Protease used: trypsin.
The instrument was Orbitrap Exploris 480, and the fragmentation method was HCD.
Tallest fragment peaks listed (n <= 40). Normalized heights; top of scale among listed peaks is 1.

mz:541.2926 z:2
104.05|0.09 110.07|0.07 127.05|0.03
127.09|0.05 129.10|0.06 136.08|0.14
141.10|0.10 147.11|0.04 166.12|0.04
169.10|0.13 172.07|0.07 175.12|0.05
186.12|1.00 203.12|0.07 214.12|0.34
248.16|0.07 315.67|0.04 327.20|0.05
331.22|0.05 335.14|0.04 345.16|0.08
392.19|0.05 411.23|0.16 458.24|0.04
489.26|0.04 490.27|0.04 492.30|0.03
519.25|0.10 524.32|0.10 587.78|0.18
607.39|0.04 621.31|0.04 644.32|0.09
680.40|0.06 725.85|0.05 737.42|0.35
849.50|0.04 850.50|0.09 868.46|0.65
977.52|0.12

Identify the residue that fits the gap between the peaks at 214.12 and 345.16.
It works out to 131.04, which fits methionine (M) (residue mass 131.04).

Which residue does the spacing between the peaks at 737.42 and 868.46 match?
Between the peaks lies a gap of 131.04, matching methionine (M), for which the residue mass is 131.04.

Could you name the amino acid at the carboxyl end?
That is lysine (K).

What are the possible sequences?
- NVMGGVLYTK 0.99

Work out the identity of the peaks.
y1 147.11; y2 248.16; y3 411.23; y6 680.40; y7 737.42; y8 868.46; b2 214.12; b3 345.16; y1-H2O 129.10; a2 186.12; internal GGVL 327.20; imm. M 104.05; imm. Y 136.08